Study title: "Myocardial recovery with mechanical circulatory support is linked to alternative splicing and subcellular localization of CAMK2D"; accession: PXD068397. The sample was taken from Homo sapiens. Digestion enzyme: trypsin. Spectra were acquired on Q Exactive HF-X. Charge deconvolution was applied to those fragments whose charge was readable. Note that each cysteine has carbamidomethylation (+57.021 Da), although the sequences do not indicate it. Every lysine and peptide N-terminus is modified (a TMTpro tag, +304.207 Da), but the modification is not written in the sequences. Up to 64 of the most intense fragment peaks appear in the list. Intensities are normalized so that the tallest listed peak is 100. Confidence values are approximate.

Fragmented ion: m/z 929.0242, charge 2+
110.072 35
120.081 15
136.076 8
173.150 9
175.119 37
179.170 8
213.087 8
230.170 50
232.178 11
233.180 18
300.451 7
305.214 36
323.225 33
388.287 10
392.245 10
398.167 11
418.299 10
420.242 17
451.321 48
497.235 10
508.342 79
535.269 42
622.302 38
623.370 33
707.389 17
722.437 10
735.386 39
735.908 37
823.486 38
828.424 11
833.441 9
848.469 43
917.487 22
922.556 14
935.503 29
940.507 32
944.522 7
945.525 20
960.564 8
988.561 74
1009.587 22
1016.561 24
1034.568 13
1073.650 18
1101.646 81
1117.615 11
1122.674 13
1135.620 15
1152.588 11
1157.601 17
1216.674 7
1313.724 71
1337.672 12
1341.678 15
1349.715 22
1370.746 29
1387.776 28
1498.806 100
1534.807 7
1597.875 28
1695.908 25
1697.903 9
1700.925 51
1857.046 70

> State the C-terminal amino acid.
Lysine, i.e. K.

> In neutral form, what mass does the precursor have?
The m/z less the proton mass (1.00728), all multiplied by 2, is 1856.034 Da.

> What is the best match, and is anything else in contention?
- DDSILSVTVDGK, 99%

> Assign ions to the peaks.
305.214 [tag ion], 392.245 [a1], 420.242 [b1], 451.321 [y1], 508.342 [y2], 535.269 [b2], 622.302 [b3], 623.370 [y3], 707.389 [a4], 722.437 [y4], 735.386 [b4], 823.486 [y5], 848.469 [b5], 917.487 [b6-18], 922.556 [y6], 935.503 [b6], 1009.587 [y7], 1016.561 [b7-18], 1034.568 [b7], 1117.615 [b8-18], 1122.674 [y8], 1135.620 [b8], 1216.674 [b9-18], 1349.715 [b10], 1857.046 [prec]

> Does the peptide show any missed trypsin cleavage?
None were missed.

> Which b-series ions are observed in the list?
b1, b2, b3, b4, b5, b6, b7, b8 and b10.